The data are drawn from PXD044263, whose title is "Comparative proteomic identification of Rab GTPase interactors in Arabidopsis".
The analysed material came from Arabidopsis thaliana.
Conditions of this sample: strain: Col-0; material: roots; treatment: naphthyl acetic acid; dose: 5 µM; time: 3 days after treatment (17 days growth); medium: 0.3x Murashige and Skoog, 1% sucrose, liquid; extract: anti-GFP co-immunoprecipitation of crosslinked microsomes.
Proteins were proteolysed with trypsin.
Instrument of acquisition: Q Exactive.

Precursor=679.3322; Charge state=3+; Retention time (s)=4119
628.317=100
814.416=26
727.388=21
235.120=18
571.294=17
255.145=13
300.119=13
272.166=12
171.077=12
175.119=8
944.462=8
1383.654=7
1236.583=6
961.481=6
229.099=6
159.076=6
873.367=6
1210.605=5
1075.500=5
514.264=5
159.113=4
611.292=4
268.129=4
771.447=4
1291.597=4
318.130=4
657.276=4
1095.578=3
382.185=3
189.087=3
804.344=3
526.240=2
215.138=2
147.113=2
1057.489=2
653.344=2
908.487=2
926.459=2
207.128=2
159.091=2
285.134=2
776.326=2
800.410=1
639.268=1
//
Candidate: SALFPHFGSMFSVGGNQPR
Probability correct: 0.99
PTMs: none; Molecular formula: C92H134N26O25S; Mass error: +0.7 ppm; Cleavages seen: 12 of 18
Peak identities: 628.317 [y6], 814.416 [y8], 727.388 [y7], 235.120 [internal-PH], 571.294 [y5], 255.145 [y2-NH3], 272.166 [b3], 175.119 [y1], 944.462 [b9], 1383.654 [y13], 1236.583 [y12], 961.481 [y9], 159.076 [b2], 1075.500 [b10], 514.264 [y4], 611.292 [y6-NH3], 1291.597 [b12-H2O], 382.185 [internal-FPH], 526.240 [internal-PHFGS], 1057.489 [b10-H2O], 653.344 [b6], 926.459 [b9-H2O], 285.134 [internal-HF], 800.410 [b7]